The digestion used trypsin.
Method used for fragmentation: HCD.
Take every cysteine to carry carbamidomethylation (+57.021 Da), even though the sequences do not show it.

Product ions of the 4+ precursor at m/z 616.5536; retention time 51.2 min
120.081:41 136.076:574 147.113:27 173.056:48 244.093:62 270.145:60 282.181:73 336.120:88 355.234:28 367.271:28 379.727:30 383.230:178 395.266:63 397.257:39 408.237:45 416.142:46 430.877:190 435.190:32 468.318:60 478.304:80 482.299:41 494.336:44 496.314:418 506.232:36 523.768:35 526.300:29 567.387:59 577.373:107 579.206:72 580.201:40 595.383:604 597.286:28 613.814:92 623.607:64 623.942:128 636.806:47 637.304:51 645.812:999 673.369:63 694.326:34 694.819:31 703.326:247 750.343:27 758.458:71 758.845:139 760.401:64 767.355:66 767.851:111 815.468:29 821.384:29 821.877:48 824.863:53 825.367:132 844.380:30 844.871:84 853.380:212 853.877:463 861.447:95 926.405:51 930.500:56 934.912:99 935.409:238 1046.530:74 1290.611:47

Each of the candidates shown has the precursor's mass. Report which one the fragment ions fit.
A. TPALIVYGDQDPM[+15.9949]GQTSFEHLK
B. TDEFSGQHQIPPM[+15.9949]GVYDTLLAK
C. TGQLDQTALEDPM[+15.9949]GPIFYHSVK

A, TPALIVYGDQDPM[+15.9949]GQTSFEHLK.

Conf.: 0.99
Annotation:
immonium F: 120.081
immonium Y: 136.076
y1: 147.113
int. GD: 173.056
int. DQ: 244.093
b3: 270.145
int. PAL: 282.181
int. YGD: 336.120
a4: 355.234
b4: 383.230
int. PALI: 395.266
y3: 397.257
int. GDQD: 416.142
y11^3: 430.877
int. VYGD: 435.190
a5: 468.318
b5-H2O: 478.304
int. PALIV: 494.336
b5: 496.314
y9^2: 523.768
y4: 526.300
a6: 567.387
b6-H2O: 577.373
b6: 595.383
y10^2: 597.286
y11-CH4SO^2: 613.814
y16^3: 623.607
y16^3 isotope: 623.942
y11-H2O^2: 636.806
y11-NH3^2: 637.304
y11^2: 645.812
y5: 673.369
y18^3: 694.326
y12-NH3^2: 694.819
y12^2: 703.326
y13-NH3^2: 758.845
y6: 760.401
y13^2: 767.355
y13^2 isotope: 767.851
b8: 815.468
y15-CH4SO^2: 821.384
y14^2: 824.863
y15-H2O^2: 844.380
y15-NH3^2: 844.871
y15^2: 853.380
y7: 861.447
y16-NH3^2: 926.405
b9: 930.500
y16^2: 934.912
y9: 1046.530
y11: 1290.611